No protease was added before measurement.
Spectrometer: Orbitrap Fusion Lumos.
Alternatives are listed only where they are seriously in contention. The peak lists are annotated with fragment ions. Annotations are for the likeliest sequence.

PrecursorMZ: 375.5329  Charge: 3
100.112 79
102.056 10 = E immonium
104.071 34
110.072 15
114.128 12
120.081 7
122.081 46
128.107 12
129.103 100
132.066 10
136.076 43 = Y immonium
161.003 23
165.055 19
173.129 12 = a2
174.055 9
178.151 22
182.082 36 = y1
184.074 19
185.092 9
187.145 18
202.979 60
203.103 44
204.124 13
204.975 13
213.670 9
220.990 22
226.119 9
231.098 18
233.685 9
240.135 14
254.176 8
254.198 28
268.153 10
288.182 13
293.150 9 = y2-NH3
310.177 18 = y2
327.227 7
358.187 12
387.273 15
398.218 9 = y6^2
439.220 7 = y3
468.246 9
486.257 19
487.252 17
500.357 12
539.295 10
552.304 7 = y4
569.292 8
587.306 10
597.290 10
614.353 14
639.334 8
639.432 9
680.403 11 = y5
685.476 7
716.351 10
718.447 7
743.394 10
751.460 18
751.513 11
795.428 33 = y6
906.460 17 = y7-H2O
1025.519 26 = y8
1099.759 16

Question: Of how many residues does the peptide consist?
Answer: Residues: 9.

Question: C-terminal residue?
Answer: Y, that is, tyrosine.

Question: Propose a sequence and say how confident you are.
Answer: VTEDKLEKY
Assignment confidence: high, 99%

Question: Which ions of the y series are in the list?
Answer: y1, y2, y3, y4, y5, y6 and y8.

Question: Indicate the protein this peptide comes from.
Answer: RecQ-like DNA helicase BLM (BLM, P54132), residues 1266 to 1274.

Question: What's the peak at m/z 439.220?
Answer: m/z 439.220 represents y3, namely the last 3 residues (EKY), charge 1+.

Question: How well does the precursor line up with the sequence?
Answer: The computed m/z is 375.5326; the error is therefore +0.7 ppm.